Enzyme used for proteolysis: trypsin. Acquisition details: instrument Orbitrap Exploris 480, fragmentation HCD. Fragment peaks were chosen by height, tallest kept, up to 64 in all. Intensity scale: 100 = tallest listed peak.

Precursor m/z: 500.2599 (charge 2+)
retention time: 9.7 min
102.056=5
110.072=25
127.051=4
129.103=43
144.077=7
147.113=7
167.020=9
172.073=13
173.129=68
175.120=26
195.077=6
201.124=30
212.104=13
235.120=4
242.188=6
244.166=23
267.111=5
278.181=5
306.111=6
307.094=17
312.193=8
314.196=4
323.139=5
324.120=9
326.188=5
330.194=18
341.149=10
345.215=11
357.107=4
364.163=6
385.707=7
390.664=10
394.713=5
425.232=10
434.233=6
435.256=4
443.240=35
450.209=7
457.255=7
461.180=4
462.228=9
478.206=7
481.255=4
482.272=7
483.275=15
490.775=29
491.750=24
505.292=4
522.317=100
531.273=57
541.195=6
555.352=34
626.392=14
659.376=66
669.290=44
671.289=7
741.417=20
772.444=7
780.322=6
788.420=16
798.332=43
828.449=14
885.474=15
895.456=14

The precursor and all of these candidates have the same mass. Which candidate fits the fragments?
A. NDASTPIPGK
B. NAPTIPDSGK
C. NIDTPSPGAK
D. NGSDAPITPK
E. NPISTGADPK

The answer is D.

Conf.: secure
Peaks accounted for: 129.10 y1-H2O | 144.08 a2 | 147.11 y1 | 172.07 b2 | 244.17 y2 | 278.18 y5²⁺ | 312.19 internal PIT | 345.22 y3 | 357.11 b4-NH3 | 434.23 y9-H2O²⁺ | 443.24 y9²⁺ | 491.75 precursor-NH3²⁺ | 555.35 y5 | 626.39 y6 | 741.42 y7 | 828.45 y8 | 885.47 y9